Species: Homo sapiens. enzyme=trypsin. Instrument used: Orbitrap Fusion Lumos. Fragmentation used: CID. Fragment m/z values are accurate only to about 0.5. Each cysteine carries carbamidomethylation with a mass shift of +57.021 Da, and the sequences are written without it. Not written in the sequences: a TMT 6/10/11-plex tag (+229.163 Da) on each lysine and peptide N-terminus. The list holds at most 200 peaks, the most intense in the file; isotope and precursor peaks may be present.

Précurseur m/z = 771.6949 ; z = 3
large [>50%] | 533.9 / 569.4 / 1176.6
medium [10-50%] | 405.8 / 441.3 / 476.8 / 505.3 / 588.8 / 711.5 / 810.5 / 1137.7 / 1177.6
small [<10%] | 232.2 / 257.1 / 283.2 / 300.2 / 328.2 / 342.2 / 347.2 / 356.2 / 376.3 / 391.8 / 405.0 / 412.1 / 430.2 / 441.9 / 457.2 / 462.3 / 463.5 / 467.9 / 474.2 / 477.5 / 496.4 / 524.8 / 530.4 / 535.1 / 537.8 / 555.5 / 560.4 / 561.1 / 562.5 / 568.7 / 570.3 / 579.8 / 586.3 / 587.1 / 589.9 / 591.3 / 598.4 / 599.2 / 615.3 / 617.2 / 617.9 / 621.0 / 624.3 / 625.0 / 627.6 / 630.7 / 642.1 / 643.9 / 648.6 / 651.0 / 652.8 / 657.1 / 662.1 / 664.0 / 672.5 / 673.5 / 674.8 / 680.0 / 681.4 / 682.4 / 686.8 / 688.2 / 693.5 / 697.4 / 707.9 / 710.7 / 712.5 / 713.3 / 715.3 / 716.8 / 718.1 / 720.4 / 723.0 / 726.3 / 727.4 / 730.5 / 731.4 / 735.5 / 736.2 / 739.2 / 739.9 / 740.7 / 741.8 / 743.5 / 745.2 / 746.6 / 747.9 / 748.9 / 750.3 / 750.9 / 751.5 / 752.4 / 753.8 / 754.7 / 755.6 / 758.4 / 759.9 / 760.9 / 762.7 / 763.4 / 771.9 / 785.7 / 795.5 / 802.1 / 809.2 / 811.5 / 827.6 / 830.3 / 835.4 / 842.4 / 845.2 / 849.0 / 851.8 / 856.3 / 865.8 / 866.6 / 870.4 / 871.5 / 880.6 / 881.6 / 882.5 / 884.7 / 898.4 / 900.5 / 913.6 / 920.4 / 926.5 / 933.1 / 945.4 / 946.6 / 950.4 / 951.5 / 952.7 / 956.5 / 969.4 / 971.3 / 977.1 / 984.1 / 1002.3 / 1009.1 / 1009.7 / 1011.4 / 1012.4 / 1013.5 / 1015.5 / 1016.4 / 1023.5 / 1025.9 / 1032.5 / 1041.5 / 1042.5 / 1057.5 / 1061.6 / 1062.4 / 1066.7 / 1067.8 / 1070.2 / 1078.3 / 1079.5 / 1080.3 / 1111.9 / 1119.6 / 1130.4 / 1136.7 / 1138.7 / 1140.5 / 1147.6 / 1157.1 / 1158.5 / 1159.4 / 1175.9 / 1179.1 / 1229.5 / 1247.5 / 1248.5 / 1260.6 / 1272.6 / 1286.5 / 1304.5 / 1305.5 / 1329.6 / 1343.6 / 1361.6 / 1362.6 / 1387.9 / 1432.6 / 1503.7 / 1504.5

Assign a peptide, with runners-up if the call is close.
#1 EAPALVAAGGAPEDDEEDDGR | 0.99

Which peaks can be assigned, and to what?
y8: 950.4
y10: 1176.6
y10²⁺: 588.8
y11: 1247.5
y11²⁺: 624.3
y12: 1304.5
y12²⁺: 652.8
y13: 1361.6
y13²⁺: 681.4
y14²⁺: 716.8
b4: 598.4
b5: 711.5
b6: 810.5
b6²⁺: 405.8
b7: 881.6
b7²⁺: 441.3
b8: 952.7
b8²⁺: 476.8
b9: 1009.7
b9²⁺: 505.3
b10: 1066.7
b10²⁺: 533.9
b11: 1137.7
b11²⁺: 569.4
b14²⁺: 739.9
y10-H2O: 1158.5
b4 iso1: 599.2
b5 iso1: 712.5
b6 iso1: 811.5
b7 iso1: 882.5
y8 iso1: 951.5
b10 iso1: 1067.8
b11 iso1: 1138.7
y10-H2O iso1: 1159.4
y10 iso1: 1177.6
y11 iso1: 1248.5
y12 iso1: 1305.5
y13 iso1: 1362.6

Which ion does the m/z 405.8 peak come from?
Peak m/z 405.8 -> b6²⁺: the first 6 residues (EAPALV), charge 2+.

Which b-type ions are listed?
b4, b5, b6, b7, b8, b9, b10, b11 and b14.

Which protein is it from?
Protein DENND6A (DENND6A, Q8IWF6), residues 28 to 48.